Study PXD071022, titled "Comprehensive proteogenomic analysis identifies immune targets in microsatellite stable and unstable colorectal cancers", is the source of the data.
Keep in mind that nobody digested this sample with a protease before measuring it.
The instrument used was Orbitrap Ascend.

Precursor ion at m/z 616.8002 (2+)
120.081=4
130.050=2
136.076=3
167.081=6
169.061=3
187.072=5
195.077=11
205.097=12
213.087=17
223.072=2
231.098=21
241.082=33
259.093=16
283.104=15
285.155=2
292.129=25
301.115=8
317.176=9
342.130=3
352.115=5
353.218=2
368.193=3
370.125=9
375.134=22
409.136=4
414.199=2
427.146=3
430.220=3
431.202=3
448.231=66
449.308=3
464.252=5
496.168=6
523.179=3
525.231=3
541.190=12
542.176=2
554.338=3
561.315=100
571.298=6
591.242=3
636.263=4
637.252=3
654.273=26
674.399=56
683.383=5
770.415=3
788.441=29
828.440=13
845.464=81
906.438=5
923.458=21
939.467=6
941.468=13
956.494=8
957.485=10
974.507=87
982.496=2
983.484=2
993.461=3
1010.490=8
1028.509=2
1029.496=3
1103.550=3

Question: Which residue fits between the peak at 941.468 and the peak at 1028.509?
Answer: Peak-to-peak difference 87.041; matches serine (S), residue mass 87.032.

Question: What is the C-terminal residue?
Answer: That is tryptophan (W).

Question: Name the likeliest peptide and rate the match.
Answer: EEEGNLLRSW
ID confidence: 0.99

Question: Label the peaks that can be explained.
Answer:
  205.10 y1
  292.13 y2
  448.23 y3
  561.32 y4
  674.40 y5
  788.44 y6
  845.46 y7
  974.51 y8
  1103.55 y9
  259.09 b2
  941.47 b8
  1028.51 b9
  430.22 y3-H2O
  431.20 y3-NH3
  828.44 y7-NH3
  956.49 y8-H2O
  957.49 y8-NH3
  241.08 b2-H2O
  370.13 b3-H2O
  427.15 b4-H2O
  541.19 b5-H2O
  542.18 b5-NH3
  654.27 b6-H2O
  923.46 b8-H2O
  1010.49 b9-H2O
  231.10 a2
  169.06 internal-EG-H2O
  187.07 internal-EG
  283.10 internal-EGN-H2O
  285.16 internal-GNL
  301.12 internal-EGN
  414.20 internal-EGNL

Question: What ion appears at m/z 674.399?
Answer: Ion: y5. m/z: 674.399. Corresponds to the last 5 residues (LLRSW), charge 1+.

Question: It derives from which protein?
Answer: WD repeat- and FYVE domain-containing protein 4 (WDFY4, Q6ZS81), residues 725 to 734.

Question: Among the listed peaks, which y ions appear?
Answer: y1, y2, y3, y4, y5, y6, y7, y8 and y9.

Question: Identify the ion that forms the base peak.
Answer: The signal at m/z 561.315 corresponds to y4, namely the last 4 residues (LRSW), charge 1+.